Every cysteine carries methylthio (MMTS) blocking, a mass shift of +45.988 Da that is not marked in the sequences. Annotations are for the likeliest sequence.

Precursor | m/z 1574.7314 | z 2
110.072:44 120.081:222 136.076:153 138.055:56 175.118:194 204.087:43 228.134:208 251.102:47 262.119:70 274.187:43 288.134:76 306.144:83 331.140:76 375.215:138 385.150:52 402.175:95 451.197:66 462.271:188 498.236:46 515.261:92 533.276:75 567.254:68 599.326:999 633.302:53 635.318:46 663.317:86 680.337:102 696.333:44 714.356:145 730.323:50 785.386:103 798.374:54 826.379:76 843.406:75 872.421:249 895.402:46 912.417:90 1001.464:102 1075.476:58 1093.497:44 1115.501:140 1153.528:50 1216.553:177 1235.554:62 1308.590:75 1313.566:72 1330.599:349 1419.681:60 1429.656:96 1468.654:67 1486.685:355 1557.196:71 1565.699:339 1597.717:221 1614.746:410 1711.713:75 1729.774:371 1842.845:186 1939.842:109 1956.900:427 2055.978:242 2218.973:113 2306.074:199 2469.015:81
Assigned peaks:
175.118 → y1 +R
274.187 → y2 +V
462.271 → y4 +ST
599.326 → y5 +H
714.356 → y6 +D
785.386 → y7 +A
872.421 → y8 +S
1001.464 → y9 +E
1115.501 → y10 +N
1216.553 → y11 +T
1330.599 → y12 +N
1429.656 → y13 +V
1486.685 → y14 +G
1614.746 → y15 +Q
1729.774 → y16 +D
1842.845 → y17 +L
1956.900 → y18 +N
2055.978 → y19 +V
2306.074 → y21 +SY
1153.528 → y21++
1308.590 → y23++ +FY
228.134 → b2 +LN
533.276 → b5 +FSA
680.337 → b6 +F
843.406 → b7 +Y
1093.497 → b9 +SY
1419.681 → b12 +VNL
696.333 → y6-H2O
1313.566 → y12-NH3
1468.654 → y14-H2O
1597.717 → y15-NH3
1939.842 → y18-NH3
515.261 → b5-H2O
663.317 → b6-NH3
826.379 → b7-NH3
912.417 → b8-H2O
1075.476 → b9-H2O
1565.699 → p-H2O++
251.102 → int. YS
262.119 → int. NF
288.134 → int. FSA-H2O
306.144 → int. FSA
110.072 → imm. H
120.081 → imm. F
136.076 → imm. Y
Putative IDs:
* LNFSAFYSYVNLDQGVNTNESADHSTVR (0.99)
Modified residues: none
Calculated monoisotopic mass: 3147.4534 Da
Mass error: -1.6 ppm
Bond coverage: 22 of 27
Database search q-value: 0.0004
Source protein: Major outer membrane protein (porA, P80672)
Organism: Campylobacter jejuni
Residues whose order the peaks leave open: L1-N2, F3-A5, S8-Y9, S25-T26

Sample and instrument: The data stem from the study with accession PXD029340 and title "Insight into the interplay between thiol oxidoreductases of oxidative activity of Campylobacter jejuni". The biological source of the sample is Campylobacter jejuni subsp. jejuni 81116. The study characterises the oxidative Dsb disulfide-bond system of Campylobacter jejuni, combining structural and biochemical work on two monomeric DsbA proteins. Comparative proteomics of periplasmic extracts compared wild-type cells with a double mutant lacking DsbA1 and C8J_1298, with three biological replicates each, to identify Dsb substrates. Digestion of the proteins employed trypsin. Recorded on Q Exactive.